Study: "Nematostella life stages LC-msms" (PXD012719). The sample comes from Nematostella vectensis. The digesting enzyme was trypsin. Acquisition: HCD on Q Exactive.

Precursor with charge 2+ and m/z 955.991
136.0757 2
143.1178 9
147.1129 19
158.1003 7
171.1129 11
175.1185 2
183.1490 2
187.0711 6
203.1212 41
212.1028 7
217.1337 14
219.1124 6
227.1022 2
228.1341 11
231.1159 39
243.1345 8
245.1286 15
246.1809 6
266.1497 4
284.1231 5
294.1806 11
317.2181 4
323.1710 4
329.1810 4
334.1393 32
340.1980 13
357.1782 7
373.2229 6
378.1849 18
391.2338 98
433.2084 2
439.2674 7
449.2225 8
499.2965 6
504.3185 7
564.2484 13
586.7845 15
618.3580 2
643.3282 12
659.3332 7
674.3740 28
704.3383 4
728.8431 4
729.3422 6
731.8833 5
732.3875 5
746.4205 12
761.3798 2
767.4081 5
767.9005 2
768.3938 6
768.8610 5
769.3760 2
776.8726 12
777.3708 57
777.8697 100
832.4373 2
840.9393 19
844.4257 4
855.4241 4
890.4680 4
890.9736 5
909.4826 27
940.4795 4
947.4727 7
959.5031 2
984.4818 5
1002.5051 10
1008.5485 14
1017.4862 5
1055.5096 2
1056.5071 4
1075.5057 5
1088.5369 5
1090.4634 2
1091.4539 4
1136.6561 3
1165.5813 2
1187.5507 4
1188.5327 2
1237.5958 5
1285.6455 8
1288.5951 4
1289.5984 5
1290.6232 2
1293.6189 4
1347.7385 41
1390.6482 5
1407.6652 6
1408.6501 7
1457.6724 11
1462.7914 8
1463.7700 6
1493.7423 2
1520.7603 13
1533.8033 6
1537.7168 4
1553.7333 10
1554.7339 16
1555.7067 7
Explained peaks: y1 (147.1129); y2 (294.1806); y3 (391.2338); y4 (504.3185); y5 (618.3580); y7 (746.4205); y8 (909.4826); y9 (1008.5485); y10 (1136.6561); y12 (1347.7385); y12++ (674.3740); y13++ (731.8833); y14 (1533.8033); y14++ (767.4081); y15++ (840.9393); y16++ (890.4680); b2 (231.1159); b3 (378.1849); b4 (449.2225); b5 (564.2484); b9 (1002.5051); b10 (1165.5813); b12 (1293.6189); b13 (1407.6652); b13++ (704.3383); b14 (1520.7603); y3-H2O (373.2229); b13-NH3 (1390.6482); a2 (203.1212); prec-NH3++ (947.4727); AD internal (187.0711); PN internal (212.1028); PF-CO internal (217.1337); FA internal (219.1124); NL internal (228.1341); PF internal (245.1286); ADP internal (284.1231); FAD internal (334.1393); PNK internal (340.1980); VFAD internal (433.2084); PNKV internal (439.2674); imm. Y (136.0757); y13++ 13C (732.3875); y16++ 13C (890.9736)
Best match: MVFADPNKVYAGNLPFK
Match confidence: 99%
Mods: none
Elemental formula: C90H135N21O23S
Monoisotopic mass: 1909.9760 Da
Share of listed intensity explained: 57%
Backbone bonds with an ion: 14 of 16
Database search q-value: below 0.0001
Observed mass: 1909.967 Da
Order not shown by the fragments: P6-N7, A11-G12